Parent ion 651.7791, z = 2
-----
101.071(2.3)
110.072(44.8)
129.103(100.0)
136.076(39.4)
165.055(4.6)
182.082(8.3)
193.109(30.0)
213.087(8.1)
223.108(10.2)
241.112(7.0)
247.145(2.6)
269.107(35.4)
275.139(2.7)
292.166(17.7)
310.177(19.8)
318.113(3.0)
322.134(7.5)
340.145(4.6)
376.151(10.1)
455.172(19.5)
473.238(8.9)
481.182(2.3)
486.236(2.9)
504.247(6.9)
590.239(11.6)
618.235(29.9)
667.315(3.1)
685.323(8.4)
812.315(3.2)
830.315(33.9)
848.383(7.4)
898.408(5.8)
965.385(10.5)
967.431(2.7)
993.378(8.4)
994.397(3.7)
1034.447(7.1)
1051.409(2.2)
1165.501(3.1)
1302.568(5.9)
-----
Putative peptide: HMADYPDYKY (0.99)
Molecular formula: C60H79N13O18S
Monoisotopic mass: 1301.5387 Da
Mass error: +3.8 ppm
Matched intensity: 66%
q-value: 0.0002
Observed mass: 1301.544 Da
Assigned peaks:
ion	m/z
immonium H	110.072
immonium Y	136.076
y(1)	182.082
PD internal	213.087
a(2)	241.112
b(2)	269.107
y(2)-H2O	292.166
y(2)	310.177
MAD internal	318.113
b(3)-H2O	322.134
b(3)	340.145
DYP internal	376.151
b(4)	455.172
y(3)	473.238
PDYK internal	504.247
a(5)	590.239
b(5)	618.235
y(5)-H2O	667.315
y(5)	685.323
b(7)	830.315
y(6)	848.383
a(8)	965.385
b(8)	993.378
y(8)	1034.447

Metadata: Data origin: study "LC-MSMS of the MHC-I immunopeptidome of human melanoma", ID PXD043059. The sample under study is from Homo sapiens. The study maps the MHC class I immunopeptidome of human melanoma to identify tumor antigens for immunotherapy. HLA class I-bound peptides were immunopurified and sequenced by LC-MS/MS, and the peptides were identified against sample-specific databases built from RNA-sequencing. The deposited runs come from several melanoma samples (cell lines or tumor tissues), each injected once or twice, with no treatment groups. Sample details: extract: MHC class I immunoprecipitated peptides. Was there a digestion step? No, the peptides were measured without protease treatment. The experiment used orbitrap as its mass spectrometer.